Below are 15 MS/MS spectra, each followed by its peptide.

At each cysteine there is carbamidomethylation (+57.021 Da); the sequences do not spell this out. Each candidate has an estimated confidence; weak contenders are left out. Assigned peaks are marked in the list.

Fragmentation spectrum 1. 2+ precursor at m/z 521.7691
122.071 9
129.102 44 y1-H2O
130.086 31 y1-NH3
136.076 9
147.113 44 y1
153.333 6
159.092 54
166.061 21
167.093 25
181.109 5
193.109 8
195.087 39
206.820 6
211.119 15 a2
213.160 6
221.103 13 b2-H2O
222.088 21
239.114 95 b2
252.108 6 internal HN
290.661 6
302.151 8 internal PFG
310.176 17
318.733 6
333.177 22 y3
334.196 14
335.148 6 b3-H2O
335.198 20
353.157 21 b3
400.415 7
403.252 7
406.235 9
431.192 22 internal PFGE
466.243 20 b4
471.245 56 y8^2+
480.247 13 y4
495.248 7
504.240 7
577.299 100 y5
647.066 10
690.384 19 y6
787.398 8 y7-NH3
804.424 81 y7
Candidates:
1. THNLPFGEK - 99%
Precursor error: -0.7 ppm
Share of listed intensity explained: 66%
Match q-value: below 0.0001
Order taken from the database: G7-E8

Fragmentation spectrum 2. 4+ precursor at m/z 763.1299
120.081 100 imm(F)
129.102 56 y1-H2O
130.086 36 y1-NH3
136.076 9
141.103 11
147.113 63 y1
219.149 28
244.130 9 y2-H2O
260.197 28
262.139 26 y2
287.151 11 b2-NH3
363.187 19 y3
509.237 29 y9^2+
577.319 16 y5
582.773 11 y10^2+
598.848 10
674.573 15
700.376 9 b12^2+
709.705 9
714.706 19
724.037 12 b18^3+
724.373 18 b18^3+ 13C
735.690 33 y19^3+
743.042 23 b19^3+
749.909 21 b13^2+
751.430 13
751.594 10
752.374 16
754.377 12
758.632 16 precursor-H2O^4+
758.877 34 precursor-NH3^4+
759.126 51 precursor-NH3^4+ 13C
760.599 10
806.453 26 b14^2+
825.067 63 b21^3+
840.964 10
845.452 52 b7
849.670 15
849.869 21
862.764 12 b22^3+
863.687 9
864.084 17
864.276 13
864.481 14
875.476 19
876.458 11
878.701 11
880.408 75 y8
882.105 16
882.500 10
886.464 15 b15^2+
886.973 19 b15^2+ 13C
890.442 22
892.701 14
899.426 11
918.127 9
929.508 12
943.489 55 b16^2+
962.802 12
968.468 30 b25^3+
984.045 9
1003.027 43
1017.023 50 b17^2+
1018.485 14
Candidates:
1. FRLIAEDVQGRNVLCNFHGMDLTTDK - 99%
Precursor error: -0.2 ppm
Share of listed intensity explained: 66%
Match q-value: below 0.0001
Order taken from the database: F1-D7, V8-N12, M20-D21

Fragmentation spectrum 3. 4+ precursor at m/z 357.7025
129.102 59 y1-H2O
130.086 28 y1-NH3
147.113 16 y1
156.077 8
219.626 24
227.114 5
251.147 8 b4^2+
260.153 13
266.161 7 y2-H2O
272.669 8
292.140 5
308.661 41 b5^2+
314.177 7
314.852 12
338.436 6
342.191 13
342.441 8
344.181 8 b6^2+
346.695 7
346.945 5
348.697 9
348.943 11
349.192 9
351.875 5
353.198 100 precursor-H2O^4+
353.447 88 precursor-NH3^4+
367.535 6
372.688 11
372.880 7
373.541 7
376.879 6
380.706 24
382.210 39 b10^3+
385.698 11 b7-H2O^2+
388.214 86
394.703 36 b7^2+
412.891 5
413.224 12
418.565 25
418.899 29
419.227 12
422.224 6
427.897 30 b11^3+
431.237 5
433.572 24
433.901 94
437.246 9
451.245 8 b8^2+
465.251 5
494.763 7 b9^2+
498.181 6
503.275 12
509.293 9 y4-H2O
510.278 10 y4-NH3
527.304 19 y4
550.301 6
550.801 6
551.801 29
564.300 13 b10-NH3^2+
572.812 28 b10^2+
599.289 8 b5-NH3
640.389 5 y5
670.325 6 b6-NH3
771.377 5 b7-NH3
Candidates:
1. TRSRDATLSRHK - 99%
Precursor error: +3.9 ppm
Share of listed intensity explained: 50%
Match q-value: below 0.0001
Order taken from the database: T1-R4

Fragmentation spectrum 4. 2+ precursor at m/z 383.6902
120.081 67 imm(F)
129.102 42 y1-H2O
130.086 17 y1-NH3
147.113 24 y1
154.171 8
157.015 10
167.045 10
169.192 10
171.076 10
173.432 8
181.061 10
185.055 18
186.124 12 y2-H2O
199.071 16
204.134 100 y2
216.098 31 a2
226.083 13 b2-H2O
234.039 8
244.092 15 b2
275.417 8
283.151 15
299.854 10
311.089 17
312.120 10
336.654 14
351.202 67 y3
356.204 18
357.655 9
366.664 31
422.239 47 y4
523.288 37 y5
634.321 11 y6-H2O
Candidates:
1. NETAFGK - 99%
Precursor error: +0.2 ppm
Share of listed intensity explained: 67%
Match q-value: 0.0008
Order taken from the database: N1-E2

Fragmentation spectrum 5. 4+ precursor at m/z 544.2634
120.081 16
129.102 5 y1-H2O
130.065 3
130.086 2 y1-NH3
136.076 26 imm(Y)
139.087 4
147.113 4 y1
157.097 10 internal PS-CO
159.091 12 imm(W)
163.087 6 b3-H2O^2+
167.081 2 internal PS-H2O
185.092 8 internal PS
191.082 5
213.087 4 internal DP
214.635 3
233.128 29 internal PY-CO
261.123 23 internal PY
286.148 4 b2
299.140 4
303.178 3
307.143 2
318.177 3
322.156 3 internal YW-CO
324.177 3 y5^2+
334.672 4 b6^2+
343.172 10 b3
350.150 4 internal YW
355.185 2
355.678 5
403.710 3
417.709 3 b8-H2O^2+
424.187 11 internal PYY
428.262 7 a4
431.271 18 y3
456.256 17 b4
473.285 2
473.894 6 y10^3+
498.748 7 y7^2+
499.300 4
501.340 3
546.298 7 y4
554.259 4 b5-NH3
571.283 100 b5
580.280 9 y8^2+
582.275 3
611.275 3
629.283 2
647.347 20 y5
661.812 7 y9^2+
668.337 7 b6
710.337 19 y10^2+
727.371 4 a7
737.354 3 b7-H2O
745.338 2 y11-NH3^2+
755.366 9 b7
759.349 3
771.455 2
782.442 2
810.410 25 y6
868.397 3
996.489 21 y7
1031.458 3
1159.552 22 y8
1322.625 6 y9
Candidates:
1. REGIDPSPYYWYTDQRK - 99%
Precursor error: +0.7 ppm
Share of listed intensity explained: 86%
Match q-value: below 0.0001
Order taken from the database: R1-E2, Q15-R16

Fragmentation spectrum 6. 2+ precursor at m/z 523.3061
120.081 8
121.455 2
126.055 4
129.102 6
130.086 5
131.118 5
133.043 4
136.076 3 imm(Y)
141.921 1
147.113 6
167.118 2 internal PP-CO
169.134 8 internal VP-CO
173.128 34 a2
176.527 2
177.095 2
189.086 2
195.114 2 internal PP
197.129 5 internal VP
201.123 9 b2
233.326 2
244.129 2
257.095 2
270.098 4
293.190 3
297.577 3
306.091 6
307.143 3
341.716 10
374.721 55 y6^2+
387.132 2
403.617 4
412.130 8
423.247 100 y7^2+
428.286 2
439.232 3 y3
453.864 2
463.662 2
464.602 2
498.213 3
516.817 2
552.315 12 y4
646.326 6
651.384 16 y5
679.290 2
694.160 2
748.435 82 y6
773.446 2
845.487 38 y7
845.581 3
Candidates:
1. TVPPVIRTY - 99%
Precursor error: +0.8 ppm
Share of listed intensity explained: 75%
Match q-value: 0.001
Order taken from the database: T1-V2, R7-Y9

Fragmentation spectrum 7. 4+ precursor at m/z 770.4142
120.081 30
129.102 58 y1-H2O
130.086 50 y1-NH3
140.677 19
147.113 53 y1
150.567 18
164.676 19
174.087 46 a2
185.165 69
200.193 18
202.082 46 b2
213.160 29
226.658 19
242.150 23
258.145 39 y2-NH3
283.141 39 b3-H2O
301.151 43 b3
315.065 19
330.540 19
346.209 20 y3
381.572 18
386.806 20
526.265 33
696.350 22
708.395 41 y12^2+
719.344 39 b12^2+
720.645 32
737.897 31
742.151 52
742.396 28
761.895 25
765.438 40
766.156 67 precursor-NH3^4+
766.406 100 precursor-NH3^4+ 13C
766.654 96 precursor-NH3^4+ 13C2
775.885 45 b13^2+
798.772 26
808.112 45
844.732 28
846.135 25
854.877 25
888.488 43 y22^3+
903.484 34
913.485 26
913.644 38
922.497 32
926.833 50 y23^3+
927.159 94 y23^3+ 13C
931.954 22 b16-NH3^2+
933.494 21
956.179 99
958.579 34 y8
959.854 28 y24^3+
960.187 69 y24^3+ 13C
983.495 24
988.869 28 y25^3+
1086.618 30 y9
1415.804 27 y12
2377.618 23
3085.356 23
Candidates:
1. NSVDEIQRHTEQLLSEIQTLRELAQK - 90%
Precursor error: +5.6 ppm
Share of listed intensity explained: 53%
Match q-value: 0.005
Order taken from the database: E5-Q12, S15-I17, T19-L23, A24-Q25

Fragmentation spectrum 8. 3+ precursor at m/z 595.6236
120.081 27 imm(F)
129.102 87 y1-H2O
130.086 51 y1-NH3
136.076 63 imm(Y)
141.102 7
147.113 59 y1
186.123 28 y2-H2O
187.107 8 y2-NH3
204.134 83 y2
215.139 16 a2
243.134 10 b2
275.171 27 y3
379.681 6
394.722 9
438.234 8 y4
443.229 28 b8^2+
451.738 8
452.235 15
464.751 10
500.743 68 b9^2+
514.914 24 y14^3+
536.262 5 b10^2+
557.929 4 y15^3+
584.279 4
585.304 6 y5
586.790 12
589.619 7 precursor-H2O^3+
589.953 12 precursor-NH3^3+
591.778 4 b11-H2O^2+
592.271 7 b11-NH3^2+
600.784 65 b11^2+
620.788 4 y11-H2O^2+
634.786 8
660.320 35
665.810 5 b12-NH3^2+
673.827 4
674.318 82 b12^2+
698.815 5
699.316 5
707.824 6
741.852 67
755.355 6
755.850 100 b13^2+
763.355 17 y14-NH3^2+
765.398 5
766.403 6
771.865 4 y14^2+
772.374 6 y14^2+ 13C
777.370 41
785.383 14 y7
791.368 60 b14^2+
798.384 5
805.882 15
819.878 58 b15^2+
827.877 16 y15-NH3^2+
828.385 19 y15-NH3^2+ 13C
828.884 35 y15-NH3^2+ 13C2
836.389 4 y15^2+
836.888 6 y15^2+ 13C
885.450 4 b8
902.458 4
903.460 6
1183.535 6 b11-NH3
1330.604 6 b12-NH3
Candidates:
1. IEGARSRDDAEFYAGK - 99%
Precursor error: +0.0 ppm
Share of listed intensity explained: 80%
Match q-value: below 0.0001
Order taken from the database: G3-D8

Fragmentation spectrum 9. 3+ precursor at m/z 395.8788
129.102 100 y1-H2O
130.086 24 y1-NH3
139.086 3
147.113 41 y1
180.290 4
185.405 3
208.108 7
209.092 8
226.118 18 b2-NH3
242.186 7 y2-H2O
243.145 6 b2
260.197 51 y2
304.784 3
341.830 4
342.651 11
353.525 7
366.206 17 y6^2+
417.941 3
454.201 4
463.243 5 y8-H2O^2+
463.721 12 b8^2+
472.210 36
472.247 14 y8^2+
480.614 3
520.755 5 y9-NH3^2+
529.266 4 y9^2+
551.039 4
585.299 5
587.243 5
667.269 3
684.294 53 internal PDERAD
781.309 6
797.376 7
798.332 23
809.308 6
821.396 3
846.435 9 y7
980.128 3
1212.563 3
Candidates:
1. KNPDERADLK - 99%
Precursor error: -0.3 ppm
Share of listed intensity explained: 69%
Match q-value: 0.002
Order taken from the database: E5-D8

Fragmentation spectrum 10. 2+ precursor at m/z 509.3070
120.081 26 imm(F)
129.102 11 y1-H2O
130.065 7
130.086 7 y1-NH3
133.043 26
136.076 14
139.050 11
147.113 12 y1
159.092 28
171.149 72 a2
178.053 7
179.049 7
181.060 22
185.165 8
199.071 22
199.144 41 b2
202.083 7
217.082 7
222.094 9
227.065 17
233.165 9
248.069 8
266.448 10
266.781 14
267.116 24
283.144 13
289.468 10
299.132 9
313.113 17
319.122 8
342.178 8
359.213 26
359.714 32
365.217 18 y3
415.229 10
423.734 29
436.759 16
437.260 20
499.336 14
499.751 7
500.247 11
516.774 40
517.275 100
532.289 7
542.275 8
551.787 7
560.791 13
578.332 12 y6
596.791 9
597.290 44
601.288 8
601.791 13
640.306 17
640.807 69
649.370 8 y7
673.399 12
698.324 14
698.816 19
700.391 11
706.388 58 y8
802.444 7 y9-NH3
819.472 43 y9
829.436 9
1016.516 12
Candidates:
1. VVIGAGGVAFK - 99%
Precursor error: -2.4 ppm
Share of listed intensity explained: 26%
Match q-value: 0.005
Order taken from the database: G6-V8, A9-F10

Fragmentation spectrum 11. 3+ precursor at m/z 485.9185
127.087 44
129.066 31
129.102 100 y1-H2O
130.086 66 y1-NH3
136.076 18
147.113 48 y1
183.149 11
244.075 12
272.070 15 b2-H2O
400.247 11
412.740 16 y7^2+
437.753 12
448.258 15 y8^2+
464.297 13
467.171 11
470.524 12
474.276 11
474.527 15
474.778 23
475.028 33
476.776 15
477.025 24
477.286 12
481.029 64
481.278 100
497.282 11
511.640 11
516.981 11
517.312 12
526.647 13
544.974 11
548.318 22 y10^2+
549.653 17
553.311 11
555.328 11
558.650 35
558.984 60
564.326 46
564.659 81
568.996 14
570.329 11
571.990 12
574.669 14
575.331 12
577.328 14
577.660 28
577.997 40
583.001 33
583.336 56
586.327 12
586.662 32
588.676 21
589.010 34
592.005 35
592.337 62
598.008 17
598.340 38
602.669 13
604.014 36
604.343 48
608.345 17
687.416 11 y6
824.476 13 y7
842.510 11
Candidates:
1. ECASLAHELRAAK - 90%
Precursor error: +2.5 ppm
Share of listed intensity explained: 18%
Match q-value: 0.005
Order taken from the database: E1-A3, S4-L5, E8-A12

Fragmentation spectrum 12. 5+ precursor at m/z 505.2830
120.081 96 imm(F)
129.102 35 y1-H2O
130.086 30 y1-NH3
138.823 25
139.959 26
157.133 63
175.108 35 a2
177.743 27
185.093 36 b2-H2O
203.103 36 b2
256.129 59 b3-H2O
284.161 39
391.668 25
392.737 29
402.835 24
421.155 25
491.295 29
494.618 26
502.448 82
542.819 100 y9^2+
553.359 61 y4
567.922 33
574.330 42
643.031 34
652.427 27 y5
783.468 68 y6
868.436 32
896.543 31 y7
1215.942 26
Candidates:
1. TTAIYTARFTQAISTLMVHLRK - 90%
Precursor error: -2.1 ppm
Share of listed intensity explained: 51%
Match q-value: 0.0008
Order taken from the database: A3-I13, S14-T15, H19-K22

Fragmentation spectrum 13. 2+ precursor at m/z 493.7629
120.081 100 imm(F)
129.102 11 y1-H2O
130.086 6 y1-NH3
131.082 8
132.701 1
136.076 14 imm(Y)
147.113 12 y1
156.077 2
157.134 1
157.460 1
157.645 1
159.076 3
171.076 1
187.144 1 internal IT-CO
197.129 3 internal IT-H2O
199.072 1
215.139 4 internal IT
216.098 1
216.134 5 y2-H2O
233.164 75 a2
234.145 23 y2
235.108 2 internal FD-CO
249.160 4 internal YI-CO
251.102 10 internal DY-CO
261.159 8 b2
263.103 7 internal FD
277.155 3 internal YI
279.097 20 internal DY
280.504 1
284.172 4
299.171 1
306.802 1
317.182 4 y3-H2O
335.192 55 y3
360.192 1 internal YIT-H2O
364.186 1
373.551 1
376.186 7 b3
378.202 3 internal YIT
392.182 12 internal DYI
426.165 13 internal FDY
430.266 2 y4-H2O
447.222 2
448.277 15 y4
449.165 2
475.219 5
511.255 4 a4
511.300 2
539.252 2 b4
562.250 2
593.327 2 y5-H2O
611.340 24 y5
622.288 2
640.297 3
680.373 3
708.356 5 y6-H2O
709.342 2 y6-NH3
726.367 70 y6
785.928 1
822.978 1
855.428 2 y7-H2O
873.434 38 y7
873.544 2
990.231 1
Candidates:
1. LFDYITSK - 99%
Precursor error: -0.8 ppm
Share of listed intensity explained: 91%
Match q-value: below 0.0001
Order taken from the database: none

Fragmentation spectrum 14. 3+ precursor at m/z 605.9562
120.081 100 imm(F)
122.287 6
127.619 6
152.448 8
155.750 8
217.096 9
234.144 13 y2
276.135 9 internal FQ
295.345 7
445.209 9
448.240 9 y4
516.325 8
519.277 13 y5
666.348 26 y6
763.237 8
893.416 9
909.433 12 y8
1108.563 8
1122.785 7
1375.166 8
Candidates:
1. FNDLAAFQNEFADVSK - 90%
Precursor error: -0.4 ppm
Share of listed intensity explained: 65%
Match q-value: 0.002
Order taken from the database: F1-Q8, N9-E10, D13-V14, S15-K16

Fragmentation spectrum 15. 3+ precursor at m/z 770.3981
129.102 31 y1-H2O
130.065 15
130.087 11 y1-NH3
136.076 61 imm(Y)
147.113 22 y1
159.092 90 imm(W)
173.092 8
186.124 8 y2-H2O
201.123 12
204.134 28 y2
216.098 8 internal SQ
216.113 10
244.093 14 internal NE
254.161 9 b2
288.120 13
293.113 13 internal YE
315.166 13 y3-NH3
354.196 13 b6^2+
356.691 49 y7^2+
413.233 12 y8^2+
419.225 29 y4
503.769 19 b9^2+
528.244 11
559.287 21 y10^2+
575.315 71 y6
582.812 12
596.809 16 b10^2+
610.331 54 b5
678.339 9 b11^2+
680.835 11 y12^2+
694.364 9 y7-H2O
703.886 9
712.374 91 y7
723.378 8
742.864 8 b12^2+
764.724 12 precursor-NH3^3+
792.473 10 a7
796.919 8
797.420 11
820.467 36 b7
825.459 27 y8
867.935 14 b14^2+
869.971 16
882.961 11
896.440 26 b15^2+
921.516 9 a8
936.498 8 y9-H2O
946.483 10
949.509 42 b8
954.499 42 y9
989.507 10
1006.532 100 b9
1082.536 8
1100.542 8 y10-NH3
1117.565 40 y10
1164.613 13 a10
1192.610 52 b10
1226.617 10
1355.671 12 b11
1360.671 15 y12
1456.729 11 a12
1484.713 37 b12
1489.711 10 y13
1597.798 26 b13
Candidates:
1. RPINEPLEGWYEIHGVSQGK - 90%
Precursor error: +5.4 ppm
Share of listed intensity explained: 87%
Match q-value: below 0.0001
Order taken from the database: R1-P2, I3-E5, S17-Q18

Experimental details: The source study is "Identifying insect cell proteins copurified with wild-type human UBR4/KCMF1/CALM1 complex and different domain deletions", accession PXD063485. The sample was prepared from Trichoplusia ni. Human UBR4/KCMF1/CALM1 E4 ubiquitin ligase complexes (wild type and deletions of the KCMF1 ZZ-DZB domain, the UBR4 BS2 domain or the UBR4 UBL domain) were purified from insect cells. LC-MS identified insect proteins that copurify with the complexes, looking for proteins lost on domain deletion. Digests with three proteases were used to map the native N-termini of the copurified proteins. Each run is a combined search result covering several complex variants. Recorded for this sample: strain: High Five cells; material: purified recombinant human UBR4/KCMF1/CALM1 complex with copurified insect proteins; extract: HisTrap affinity and size-exclusion purification. Protease used: trypsin. The instrument in this experiment was Orbitrap Exploris 480; ions were fragmented by HCD.